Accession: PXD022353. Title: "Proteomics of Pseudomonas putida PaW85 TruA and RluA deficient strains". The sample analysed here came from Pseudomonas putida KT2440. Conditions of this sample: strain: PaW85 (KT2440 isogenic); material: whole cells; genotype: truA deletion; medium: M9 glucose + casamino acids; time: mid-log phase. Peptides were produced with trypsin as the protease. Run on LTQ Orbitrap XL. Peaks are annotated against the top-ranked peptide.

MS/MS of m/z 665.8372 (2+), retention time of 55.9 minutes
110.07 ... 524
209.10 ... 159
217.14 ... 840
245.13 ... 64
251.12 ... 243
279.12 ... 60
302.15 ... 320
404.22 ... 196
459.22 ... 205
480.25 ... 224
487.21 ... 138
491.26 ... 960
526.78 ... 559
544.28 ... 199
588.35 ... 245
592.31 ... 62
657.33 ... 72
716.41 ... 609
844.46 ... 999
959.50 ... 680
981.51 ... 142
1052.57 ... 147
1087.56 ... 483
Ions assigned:
404.22,y4
588.35,y6
716.41,y7
844.46,y8
981.51,y9
491.26,y9^2
1052.57,y10
526.78,y10^2
592.31,y11^2
279.12,b2
487.21,b4
251.12,a2
459.22,a4
657.33,p-NH3^2
209.10,int(AH)
110.07,Imm-H
Top candidate: FMAHQQAISAAR
How sure: almost certain, 99%
Molecular formula: C57H91N19O16S
Mass error: -1.0 ppm
Intensity explained: 65%
Bond coverage: 7 of 11
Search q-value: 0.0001
Species: Pseudomonas putida
Order not fixed by the main ion series: A7-I8, S9-R12